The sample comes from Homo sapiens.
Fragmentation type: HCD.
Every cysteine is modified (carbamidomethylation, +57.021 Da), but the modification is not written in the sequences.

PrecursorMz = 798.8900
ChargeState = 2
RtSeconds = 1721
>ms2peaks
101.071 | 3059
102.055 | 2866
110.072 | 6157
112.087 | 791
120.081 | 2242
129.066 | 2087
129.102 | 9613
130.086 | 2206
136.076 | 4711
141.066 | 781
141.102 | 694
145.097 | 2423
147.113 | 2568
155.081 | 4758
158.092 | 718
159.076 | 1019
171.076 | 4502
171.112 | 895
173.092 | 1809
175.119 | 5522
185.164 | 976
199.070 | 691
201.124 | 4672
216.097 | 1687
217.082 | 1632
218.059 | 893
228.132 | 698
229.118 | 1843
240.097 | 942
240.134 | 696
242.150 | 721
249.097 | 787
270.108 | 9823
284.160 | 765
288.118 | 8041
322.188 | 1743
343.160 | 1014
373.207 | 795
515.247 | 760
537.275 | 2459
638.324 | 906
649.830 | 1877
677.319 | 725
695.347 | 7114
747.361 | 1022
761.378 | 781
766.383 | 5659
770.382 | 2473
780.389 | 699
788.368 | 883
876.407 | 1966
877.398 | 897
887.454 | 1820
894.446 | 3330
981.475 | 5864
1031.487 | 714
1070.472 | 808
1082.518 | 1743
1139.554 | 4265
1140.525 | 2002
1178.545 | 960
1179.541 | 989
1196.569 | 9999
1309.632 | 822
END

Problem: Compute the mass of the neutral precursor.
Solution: 1595.765 Da, the result of (m/z minus 1.00728) times 2.

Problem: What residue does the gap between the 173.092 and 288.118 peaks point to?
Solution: Gap: 115.026 | Match: aspartate (D) | Residue mass: 115.027

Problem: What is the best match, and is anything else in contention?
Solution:
1. ATDLGGTSQAGTSQRF (probable, 90%)

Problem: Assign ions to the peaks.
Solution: 322.188 = y2, 537.275 = y4, 638.324 = y5, 695.347 = y6, 766.383 = y7, 894.446 = y8, 981.475 = y9, 1082.518 = y10, 1139.554 = y11, 1196.569 = y12, 1309.632 = y13, 173.092 = b2, 288.118 = b3, 515.247 = b6, 1178.545 = y12-H2O, 1179.541 = y12-NH3, 155.081 = b2-H2O, 270.108 = b3-H2O, 145.097 = a2, 129.066 = int AG, 141.066 = int GT-H2O, 159.076 = int GT, 171.112 = int LG, 199.070 = int TD-H2O, 201.124 = int DL-CO, 216.097 = int SQ, 217.082 = int TD, 228.132 = int LGG, 229.118 = int DL, 343.160 = int DLGG, 101.071 = imm Q, 112.087 = imm R-NH3, 120.081 = imm F